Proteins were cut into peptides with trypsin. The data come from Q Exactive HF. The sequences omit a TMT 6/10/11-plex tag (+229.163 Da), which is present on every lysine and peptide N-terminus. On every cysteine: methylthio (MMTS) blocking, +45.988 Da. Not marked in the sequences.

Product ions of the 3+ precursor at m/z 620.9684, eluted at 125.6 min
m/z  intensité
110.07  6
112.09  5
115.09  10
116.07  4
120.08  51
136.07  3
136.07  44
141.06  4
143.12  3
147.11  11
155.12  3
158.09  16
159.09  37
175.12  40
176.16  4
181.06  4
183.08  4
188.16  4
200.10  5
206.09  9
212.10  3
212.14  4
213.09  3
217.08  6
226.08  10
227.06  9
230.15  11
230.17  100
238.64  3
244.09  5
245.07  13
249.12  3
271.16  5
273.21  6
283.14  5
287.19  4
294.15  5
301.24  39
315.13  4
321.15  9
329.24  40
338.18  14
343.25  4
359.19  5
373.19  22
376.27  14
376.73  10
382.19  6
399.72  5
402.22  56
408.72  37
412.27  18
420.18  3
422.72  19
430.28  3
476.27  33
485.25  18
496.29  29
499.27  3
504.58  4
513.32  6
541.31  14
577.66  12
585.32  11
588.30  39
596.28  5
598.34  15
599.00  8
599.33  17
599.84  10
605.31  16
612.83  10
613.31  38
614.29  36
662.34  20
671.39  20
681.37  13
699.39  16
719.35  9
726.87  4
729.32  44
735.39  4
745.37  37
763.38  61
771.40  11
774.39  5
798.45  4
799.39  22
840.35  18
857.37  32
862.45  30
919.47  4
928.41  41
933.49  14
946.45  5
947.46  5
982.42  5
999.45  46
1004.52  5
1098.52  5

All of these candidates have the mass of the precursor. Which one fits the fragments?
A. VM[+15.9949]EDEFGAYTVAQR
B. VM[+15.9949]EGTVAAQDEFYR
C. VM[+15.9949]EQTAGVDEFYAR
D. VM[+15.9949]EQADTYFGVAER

B, that is, VM[+15.9949]EGTVAAQDEFYR.

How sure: 0.99
Marked peaks: 175.12 [y1]; 338.18 [y2]; 485.25 [y3]; 614.29 [y4]; 729.32 [y5]; 857.37 [y6]; 928.41 [y7]; 999.45 [y8]; 1098.52 [y9]; 329.24 [b1]; 476.27 [b2]; 605.31 [b3]; 662.34 [b4]; 763.38 [b5]; 862.45 [b6]; 933.49 [b7]; 1004.52 [b8]; 158.09 [y1-NH3]; 321.15 [y2-NH3]; 596.28 [y4-H2O]; 840.35 [y6-NH3]; 420.18 [y6-H2O²⁺]; 982.42 [y8-NH3]; 412.27 [b2-CH4SO]; 541.31 [b3-CH4SO]; 598.34 [b4-CH4SO]; 699.39 [b5-CH4SO]; 745.37 [b5-H2O]; 798.45 [b6-CH4SO]; 301.24 [a1]; 735.39 [a5]; 200.10 [int AQ]; 217.08 [int DE-CO]; 227.06 [int DE-H2O]; 244.09 [int QD]; 245.07 [int DE]; 315.13 [int AQD]; 112.09 [Imm-R-NH3]; 120.08 [Imm-F]; 136.07 [Imm-Y]; 230.17 [cleaved tag]